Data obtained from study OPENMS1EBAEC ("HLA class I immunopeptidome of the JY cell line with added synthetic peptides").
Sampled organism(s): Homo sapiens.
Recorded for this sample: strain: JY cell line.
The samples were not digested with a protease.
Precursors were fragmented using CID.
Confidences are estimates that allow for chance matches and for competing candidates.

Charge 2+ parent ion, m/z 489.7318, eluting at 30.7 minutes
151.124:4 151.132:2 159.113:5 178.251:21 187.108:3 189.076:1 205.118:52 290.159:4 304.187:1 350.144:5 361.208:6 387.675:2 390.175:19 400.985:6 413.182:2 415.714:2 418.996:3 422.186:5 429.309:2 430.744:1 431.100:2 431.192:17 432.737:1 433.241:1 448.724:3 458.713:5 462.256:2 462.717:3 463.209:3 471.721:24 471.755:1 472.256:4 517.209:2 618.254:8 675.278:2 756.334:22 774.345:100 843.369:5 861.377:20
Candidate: M[Oxidation]PQSGTGVSV - confident, 99%
Chemical formula: C39H67N11O16S
Theoretical neutral mass: 977.4488 Da
Error: +0.3 ppm
Intensity explained: 60%
Backbone bonds with an ion: 5 of 9
Species: Homo sapiens
Residues whose order the peaks leave open: M1-G5
Ions assigned:
  187.108 y2-H2O
  205.118 y2
  304.187 y3
  361.208 y4
  462.256 y5
  517.209 b5
  618.254 b6
  675.278 b7
  756.334 b8-H2O
  774.345 b8
  843.369 b9-H2O
  861.377 b9